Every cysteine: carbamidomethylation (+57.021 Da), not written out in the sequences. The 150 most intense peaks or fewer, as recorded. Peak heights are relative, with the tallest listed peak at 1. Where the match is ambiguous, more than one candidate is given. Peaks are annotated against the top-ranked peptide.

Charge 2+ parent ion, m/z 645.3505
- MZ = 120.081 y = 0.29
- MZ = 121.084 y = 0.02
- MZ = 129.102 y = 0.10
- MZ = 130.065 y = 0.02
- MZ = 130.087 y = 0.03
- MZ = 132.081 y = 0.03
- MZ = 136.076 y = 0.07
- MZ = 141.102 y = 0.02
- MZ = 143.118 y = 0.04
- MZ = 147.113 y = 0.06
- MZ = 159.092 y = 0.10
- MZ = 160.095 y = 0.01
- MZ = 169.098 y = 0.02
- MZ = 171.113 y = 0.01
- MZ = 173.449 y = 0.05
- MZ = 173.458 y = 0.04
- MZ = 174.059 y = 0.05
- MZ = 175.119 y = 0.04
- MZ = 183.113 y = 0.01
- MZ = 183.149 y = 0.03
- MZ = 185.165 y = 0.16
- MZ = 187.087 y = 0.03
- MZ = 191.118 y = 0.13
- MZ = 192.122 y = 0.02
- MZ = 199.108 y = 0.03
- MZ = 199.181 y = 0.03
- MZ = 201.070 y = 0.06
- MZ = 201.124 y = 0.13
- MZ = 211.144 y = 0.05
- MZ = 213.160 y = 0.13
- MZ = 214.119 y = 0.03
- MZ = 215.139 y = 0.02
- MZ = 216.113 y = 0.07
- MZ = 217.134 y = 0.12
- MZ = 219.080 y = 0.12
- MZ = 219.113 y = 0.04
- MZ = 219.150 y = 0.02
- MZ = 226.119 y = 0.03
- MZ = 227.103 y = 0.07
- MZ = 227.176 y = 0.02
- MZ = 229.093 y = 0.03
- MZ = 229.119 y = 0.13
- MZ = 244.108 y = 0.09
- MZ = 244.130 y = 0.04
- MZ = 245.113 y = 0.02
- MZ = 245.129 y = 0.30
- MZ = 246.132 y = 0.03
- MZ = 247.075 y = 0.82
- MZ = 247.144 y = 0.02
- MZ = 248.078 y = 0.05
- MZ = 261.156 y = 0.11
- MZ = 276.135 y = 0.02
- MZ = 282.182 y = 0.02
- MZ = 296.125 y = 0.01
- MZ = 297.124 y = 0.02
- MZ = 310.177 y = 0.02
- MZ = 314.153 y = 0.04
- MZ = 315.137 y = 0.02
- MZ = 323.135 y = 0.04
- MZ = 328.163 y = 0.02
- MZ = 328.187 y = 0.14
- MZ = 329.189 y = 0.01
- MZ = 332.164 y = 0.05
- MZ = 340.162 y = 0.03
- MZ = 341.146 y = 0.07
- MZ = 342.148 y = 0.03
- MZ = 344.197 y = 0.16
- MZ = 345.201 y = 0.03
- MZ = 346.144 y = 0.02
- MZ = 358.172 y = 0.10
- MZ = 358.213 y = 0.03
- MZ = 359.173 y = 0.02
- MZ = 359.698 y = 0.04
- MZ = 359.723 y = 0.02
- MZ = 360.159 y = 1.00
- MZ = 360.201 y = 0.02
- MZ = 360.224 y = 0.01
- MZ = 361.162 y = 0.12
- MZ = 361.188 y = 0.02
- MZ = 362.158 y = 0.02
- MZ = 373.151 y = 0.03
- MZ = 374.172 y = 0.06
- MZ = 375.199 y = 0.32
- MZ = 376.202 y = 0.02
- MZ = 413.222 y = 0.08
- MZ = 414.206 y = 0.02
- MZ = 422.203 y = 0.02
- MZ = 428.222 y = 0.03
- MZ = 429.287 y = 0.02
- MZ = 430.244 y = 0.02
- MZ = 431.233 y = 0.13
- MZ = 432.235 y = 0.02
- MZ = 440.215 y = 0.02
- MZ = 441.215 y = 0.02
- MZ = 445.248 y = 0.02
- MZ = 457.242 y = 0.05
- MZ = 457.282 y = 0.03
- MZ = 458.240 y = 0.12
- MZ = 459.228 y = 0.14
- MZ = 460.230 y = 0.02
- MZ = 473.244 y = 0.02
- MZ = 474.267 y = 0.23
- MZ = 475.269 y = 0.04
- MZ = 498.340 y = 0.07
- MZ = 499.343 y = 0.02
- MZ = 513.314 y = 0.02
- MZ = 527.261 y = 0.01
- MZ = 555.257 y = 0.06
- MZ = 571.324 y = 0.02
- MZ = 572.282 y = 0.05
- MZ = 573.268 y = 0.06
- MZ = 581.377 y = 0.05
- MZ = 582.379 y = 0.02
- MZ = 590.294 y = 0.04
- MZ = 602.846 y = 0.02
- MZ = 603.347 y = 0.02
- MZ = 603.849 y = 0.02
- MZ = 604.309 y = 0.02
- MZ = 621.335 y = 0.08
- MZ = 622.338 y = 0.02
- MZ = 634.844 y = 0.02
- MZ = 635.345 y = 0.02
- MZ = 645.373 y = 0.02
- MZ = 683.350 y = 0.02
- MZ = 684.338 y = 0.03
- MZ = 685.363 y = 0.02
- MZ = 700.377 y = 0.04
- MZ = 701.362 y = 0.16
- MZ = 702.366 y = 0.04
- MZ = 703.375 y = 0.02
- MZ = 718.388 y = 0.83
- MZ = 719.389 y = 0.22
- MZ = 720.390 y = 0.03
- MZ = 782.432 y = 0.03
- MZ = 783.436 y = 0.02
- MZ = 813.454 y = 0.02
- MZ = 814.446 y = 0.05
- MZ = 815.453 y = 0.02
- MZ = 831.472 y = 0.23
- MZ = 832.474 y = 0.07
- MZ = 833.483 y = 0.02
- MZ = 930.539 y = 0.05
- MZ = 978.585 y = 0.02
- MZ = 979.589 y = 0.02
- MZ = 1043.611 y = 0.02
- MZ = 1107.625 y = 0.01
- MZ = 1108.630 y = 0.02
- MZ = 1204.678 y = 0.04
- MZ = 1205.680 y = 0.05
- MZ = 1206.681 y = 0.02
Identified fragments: 120.081 immonium F, 121.084 immonium F 13C, 129.102 y1-H2O, 130.087 y1-NH3, 147.113 y1, 183.149 int. IP-CO, 185.165 int. LV-CO, 201.124 int. DL-CO, 211.144 int. IP, 213.160 int. LV, 214.119 int. VN, 217.134 int. PF-CO, 219.080 a2, 219.150 int. FV-CO, 229.093 int. NN, 229.119 int. DL, 244.130 y2-NH3, 245.129 int. PF, 246.132 int. PF 13C, 247.075 b2, 247.144 int. FV, 248.078 b2 13C, 261.156 y2, 328.163 int. VNN, 328.187 int. DLV, 329.189 int. DLV 13C, 332.164 a3, 344.197 int. PFV, 345.201 int. PFV 13C, 358.172 y3-NH3, 358.213 int. IPF, 359.173 y3-NH3 13C, 359.698 y6++, 360.159 b3, 360.201 y6++ 13C, 361.162 b3 13C, 361.188 int. FVN, 375.199 y3, 376.202 y3 13C, 431.233 a4, 432.235 a4 13C, 441.215 b4-H2O, 457.242 y4-NH3, 457.282 int. VIPF, 458.240 int. PFVN, 459.228 b4, 460.230 b4 13C, 474.267 y4, 475.269 y4 13C, 572.282 int. PFVNN, 604.309 y5-NH3, 621.335 y5, 622.338 y5 13C, 701.362 y6-NH3, 702.366 y6-NH3 13C, 703.375 y6-NH3 13C2, 718.388 y6, 719.389 y6 13C, 720.390 y6 13C2, 814.446 y7-NH3, 815.453 y7-NH3 13C, 831.472 y7, 832.474 y7 13C, 833.483 y7 13C2, 930.539 y8
First choice: MDLVIPFVNNK
Probability correct: 99%
Modifications: none
Molecular formula: C59H96N14O16S
Calculated monoisotopic mass: 1288.6849 Da
Precursor error: +1.2 ppm
Explained intensity: 73%
Bond coverage: 9 of 10
Protein's organism: Fusobacterium nucleatum
Neutral mass: 1288.686 Da
Looks chimeric with: AFGWEAPEFIHM(+15.99)PLLR, 3+, precursor 644.00. Ions: 175.119 y1, 219.113 b2, 276.135 b3, 498.340 y4, 645.373 y5, 782.432 y6

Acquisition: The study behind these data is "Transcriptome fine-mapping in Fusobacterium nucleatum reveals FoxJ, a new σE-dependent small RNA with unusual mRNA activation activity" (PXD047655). Sample source (organism): Fusobacterium nucleatum subsp. nucleatum ATCC 23726. Sample conditions: strain: ATCC 23726; material: cells; genome: NZ_CP028109.1. Enzyme used for proteolysis: trypsin. Spectra from Orbitrap Fusion, fragmentation method HCD.